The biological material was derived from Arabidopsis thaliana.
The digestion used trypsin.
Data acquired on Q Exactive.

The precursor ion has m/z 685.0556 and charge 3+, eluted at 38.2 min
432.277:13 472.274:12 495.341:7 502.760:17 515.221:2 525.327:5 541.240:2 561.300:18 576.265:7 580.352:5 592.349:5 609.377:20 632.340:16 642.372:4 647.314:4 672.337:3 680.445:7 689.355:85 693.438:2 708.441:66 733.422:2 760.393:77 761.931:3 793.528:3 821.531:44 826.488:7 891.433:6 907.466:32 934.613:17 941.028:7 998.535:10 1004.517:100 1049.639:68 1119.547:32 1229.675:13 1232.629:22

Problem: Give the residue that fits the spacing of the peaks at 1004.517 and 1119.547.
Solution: Peak-to-peak difference 115.030; matches aspartate (D), residue mass 115.027.

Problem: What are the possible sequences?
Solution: KPAVVNVIIDPFAGAESGRL
P(correct): 0.99
Alternatives: none found

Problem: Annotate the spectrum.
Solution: 502.760 y10^2 | 525.327 b10^2 | 561.300 y5 | 592.349 b6-NH3 | 609.377 b6 | 632.340 y6 | 672.337 y7-NH3 | 680.445 a7 | 689.355 y7 | 708.441 b7 | 760.393 y8 | 793.528 a8 | 821.531 b8 | 907.466 y9 | 934.613 b9 | 1004.517 y10 | 1049.639 b10 | 1119.547 y11 | 1232.629 y12

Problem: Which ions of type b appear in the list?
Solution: b6, b7, b8, b9 and b10.

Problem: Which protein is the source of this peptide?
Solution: 2-hydroxyacyl-CoA lyase (HACL, Q9LF46), residues 549 to 568 (other genes whose proteins hold it: 1).

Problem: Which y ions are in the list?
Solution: y5, y6, y7, y8, y9, y10, y11 and y12.

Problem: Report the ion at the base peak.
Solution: mz=1004.517; ion=y10; description=the last 10 residues (PFAGAESGRL), charge 1+